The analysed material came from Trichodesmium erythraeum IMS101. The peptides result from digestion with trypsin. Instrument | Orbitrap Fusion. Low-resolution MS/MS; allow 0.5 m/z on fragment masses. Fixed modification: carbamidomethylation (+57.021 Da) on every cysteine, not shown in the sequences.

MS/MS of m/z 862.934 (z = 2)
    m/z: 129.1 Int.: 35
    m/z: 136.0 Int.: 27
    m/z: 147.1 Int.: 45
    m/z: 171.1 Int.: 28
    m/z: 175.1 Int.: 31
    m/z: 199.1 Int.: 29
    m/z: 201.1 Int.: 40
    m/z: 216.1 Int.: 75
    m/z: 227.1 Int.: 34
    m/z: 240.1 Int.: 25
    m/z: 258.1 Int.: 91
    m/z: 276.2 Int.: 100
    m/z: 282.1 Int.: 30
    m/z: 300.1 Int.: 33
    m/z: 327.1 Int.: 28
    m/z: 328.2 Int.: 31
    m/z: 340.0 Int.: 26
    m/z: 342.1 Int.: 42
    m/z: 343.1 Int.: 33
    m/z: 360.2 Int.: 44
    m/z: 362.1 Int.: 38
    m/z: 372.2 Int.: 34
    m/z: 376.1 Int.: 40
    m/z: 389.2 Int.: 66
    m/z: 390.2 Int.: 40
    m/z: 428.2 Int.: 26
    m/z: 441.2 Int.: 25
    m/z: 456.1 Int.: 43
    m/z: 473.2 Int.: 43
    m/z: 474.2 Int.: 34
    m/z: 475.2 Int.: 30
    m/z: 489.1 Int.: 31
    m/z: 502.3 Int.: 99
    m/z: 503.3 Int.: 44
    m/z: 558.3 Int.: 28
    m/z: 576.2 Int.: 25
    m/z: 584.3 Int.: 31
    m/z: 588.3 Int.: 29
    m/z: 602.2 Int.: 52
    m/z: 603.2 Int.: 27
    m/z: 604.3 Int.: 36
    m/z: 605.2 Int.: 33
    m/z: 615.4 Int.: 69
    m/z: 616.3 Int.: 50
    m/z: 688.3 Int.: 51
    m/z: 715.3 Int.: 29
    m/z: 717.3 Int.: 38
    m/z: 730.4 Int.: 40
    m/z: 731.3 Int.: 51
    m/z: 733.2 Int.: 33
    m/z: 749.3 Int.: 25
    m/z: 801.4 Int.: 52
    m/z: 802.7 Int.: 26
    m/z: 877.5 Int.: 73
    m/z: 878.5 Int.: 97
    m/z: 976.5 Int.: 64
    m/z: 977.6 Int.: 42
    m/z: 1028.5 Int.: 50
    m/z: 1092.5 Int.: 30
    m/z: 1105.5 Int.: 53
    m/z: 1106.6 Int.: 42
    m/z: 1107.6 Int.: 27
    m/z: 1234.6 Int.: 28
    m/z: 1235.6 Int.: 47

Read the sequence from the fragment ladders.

Precursor m/z = 862.934, charge = 2+, neutral mass = 1723.853 Da.

y fragments, read from the C-terminus, starting with one water and one proton (19.018):
y1 147.1: +128.1 = K/Q
y2 276.2: +129.1 = E
y3 389.2: +113.0 = L/I
y4 502.3: +113.1 = L/I
y5 615.4: +113.1 = L/I
y6 730.4: +115.0 = D
y7 877.5: +147.1 = F
y8 976.5: +99.0 = V
y9 1105.5: +129.0 = E
y10 1234.6: +129.1 = E
Spacing between the final y ion and MH+: 490.3 = residues left unassigned

b series from the N-terminal end, starting value H+ (1.007):
b2 175.1: +174.1 = a mass that would fit S + S
b(n) 749.3: +574.2 = residues left unassigned

Across the two ladders, b 175.1 to the complement of y 1234.6: 316.2 = perhaps C(+57.02) + R (order unknown)

Result: [174.1 Da][316.2 Da]EEVFDLLLE(K/Q), incomplete where a mass is shown. Mass does not tell L from I, so L stands for either.

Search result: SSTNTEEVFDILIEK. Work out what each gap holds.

174.1 Da is SS, whose residues add up to 174.064.
316.2 Da is TNT, whose residues add up to 316.138.
Calculated mass 1723.852 Da; observed 1723.853 Da.

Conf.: 99%
Assigned peaks:
  276.2 y2
  502.3 y4
  258.1 b3-H2O
  877.5 y7
  615.4 y5
  389.2 y3
  976.5 y8
  1105.5 y9
  602.2 b6-H2O
  147.1 y1
  503.3 y4 isotope
  473.2 b5-H2O
  977.6 y8 isotope
  1106.6 y9 isotope
  730.4 y6
  129.1 y1-H2O
  372.2 b4-H2O
  175.1 b2
  1092.5 b10-H2O
  1234.6 y10
  749.3 b7